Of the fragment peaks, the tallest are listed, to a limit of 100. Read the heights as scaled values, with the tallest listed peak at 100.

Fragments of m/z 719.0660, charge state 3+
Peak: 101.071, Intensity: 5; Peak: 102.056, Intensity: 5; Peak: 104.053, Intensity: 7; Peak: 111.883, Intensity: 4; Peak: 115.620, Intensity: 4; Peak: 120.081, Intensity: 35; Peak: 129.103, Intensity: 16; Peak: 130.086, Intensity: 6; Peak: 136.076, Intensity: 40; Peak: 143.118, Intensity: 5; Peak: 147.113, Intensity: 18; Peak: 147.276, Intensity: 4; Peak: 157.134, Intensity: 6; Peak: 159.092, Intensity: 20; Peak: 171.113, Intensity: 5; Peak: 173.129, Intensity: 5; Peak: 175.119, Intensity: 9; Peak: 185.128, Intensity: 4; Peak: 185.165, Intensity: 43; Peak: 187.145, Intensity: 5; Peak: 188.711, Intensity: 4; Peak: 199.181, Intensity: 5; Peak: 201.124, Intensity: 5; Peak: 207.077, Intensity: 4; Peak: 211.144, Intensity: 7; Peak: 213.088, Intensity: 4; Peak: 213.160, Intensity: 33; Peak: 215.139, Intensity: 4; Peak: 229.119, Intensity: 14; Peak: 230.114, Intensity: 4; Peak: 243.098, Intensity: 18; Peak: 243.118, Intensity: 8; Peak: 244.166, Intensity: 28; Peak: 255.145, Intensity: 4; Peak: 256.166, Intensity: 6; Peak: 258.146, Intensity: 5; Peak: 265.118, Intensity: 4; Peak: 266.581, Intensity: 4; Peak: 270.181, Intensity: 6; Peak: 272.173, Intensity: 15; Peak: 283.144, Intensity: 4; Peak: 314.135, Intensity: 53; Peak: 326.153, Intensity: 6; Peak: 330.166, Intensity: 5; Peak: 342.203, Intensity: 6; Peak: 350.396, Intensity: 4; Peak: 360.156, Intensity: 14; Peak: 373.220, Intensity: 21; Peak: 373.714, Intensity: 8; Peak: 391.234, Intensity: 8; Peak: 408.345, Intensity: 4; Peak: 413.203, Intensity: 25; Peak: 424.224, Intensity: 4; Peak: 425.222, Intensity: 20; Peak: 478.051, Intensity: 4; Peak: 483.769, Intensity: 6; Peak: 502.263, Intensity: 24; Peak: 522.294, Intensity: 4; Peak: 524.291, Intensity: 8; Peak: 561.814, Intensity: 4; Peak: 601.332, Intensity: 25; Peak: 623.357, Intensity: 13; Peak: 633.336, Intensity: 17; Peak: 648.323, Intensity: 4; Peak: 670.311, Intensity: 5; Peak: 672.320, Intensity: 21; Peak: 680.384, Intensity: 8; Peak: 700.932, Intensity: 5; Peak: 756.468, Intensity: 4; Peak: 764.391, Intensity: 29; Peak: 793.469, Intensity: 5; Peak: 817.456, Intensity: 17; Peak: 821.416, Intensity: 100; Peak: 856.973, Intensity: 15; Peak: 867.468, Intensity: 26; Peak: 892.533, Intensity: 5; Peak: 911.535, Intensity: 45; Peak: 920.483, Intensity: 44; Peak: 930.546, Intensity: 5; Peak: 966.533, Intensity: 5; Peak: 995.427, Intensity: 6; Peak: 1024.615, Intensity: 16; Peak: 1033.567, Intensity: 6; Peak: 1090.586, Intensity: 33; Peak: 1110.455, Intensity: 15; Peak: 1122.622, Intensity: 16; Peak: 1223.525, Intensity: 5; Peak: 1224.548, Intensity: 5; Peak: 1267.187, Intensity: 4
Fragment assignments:
* 821.416 = y7
* 920.483 = y8
* 185.165 = a2
* 136.076 = Imm-Y
* 1090.586 = y10
* 213.160 = b2
* 764.391 = y6
* 867.468 = b8
* 601.332 = y5
* 502.263 = y4
* 373.220 = y3
* 425.222 = int(PPMV)
* 1122.622 = b11
* 272.173 = y2
* 856.973 = y16(2+)
* 229.119 = int(VE)
* 623.357 = int(PPMVVV)
* 175.119 = y1
* 243.118 = y4-NH3(2+)
* 524.291 = int(PPMVV)
* 104.053 = Imm-M
* 256.166 = int(VVG)
* 270.181 = int(VGI)
* 342.203 = b3
* 326.153 = int(PPM)
* 1033.567 = y9
* 330.166 = int(VET)
* 102.056 = Imm-E
* 201.124 = int(VE-CO)
* 171.113 = int(GI)
* 143.118 = int(GI-CO)
* 966.533 = b9
* 255.145 = y2-NH3
* 522.294 = b5-H2O
Match: IVETPPMVVVGIVGYVETPR
Conf.: secure, 99%
Modified residues: none; Intensity explained: 52%; Backbone bonds with an ion: 15 of 19; From protein: Large ribosomal subunit protein uL3 (RPL3, P39023); Protein positions: 78-97; Organism: Homo sapiens; Residues the ladder does not order: I1-V2, P5-V8

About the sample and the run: Species: Homo sapiens. The sample: material: kidney tissue; method: LC-MS/MS, Q Exactive HF. Ion dissociation was performed by HCD.